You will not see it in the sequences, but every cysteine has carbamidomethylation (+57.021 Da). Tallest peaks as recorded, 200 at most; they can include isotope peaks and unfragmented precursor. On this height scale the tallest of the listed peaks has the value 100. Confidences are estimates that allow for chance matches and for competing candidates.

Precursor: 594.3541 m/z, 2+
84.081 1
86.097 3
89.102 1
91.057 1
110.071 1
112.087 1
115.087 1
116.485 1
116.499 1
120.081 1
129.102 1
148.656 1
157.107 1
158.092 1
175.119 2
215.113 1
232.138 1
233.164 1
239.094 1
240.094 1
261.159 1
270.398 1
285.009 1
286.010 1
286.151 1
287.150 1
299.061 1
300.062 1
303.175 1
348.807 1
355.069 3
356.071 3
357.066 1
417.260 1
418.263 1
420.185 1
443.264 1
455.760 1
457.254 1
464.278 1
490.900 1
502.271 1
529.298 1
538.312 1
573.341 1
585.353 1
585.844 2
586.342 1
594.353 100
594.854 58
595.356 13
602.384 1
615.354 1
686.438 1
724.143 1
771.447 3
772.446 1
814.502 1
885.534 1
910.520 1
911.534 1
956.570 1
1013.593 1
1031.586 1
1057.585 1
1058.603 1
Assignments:
175.119  y1 +R
232.138  y2 +G
303.175  y3 +A
502.271  y5 +QA
615.354  y6 +I
771.447  y8 +GV
464.278  y9++ +R
261.159  b2 +IF
417.260  b3 +R
573.341  b5 +GV
686.438  b6 +I
814.502  b7 +Q
885.534  b8 +A
443.264  b8++
956.570  b9 +A
1013.593  b10 +G
157.107  y1-H2O
158.092  y1-NH3
215.113  y2-NH3
286.151  y3-NH3
910.520  y9-NH3
455.760  y9-NH3++
1057.585  y10-NH3
529.298  y10-NH3++
457.254  b4-NH3
233.164  a2
585.353  parent-H2O++
585.844  parent-NH3++
594.353  parent++
86.097  Imm-L/I
112.087  Imm-R-NH3
120.081  Imm-F
418.263  b3 M+1
586.342  parent-NH3++ M+1
594.854  parent++ M+1
595.356  parent++ M+2
772.446  y8 M+1
Peptide candidates:
1. IFRGVIQAAGR 99%
Chemical formula: C53H90N18O13 | Calculated mass: 1186.6935 Da | Share of listed intensity explained: 90% | Backbone bonds with an ion: 8 of 10 | Protein match: Spore coat protein GerQ (BATR1942_16855, A0ABM5M289) | Protein's organism: Bacillus atrophaeus | Precursor neutral mass: 1186.694 Da | Order taken from the database: I1-F2, G4-V5

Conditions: Species sampled: Bacillus atrophaeus ATCC 9372. Sample conditions: strain: ATCC 9372; material: spores; extract: SDS-PAGE single band, trypsin digest. The protease used was trypsin. Data acquired on Q Exactive HF.